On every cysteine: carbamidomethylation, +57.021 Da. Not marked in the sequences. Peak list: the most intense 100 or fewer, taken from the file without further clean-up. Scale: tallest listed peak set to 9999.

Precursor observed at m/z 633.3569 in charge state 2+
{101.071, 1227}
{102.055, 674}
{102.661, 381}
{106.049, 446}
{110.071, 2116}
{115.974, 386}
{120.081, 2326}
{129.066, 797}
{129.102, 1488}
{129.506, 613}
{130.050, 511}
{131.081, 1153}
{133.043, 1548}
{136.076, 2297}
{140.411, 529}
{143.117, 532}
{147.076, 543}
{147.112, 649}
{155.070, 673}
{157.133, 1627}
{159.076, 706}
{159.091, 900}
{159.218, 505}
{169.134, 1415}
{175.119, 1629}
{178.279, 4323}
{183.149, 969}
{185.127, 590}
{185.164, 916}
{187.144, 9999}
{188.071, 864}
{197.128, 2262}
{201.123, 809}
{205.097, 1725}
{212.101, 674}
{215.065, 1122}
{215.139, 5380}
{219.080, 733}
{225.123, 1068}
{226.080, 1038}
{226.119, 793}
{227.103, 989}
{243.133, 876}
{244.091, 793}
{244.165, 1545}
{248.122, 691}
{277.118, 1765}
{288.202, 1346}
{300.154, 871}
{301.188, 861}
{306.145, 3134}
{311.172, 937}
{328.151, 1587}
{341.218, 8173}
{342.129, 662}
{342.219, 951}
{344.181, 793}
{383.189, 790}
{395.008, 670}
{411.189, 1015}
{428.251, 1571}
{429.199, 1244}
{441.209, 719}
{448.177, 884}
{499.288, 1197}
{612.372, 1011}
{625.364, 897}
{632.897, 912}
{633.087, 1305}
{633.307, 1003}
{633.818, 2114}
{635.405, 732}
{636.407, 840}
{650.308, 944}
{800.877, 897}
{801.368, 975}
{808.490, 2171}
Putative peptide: TLENPVLASPPK (confident, 99%)
Monoisotopic mass: 1264.7027 Da
Mass error: -2.7 ppm
Matched intensity: 36%
Bond coverage: 9 of 11
From protein: Transient receptor potential cation channel subfamily V member 2 (TRPV2, Q9Y5S1)
Observed mass: 1264.699 Da
Fragment ions: y(1) 147.112, y(2) 244.165, y(3) 341.218, y(4) 428.251, y(5) 499.288, y(6) 612.372, y(8) 808.490, b(2) 215.139, b(3) 344.181, y(1)-18 129.102, b(2)-18 197.128, a(2) 187.144, int NPV 311.172, immonium E 102.055, y(3) isotope 342.219

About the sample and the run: The specimen is from Homo sapiens. Sample details: material: conditioned medium; strain: leader subpopulation. The protease used was trypsin. Instrument used: Thermo Orbitrap Fusion Lumos Tribrid. Fragmentation used: HCD.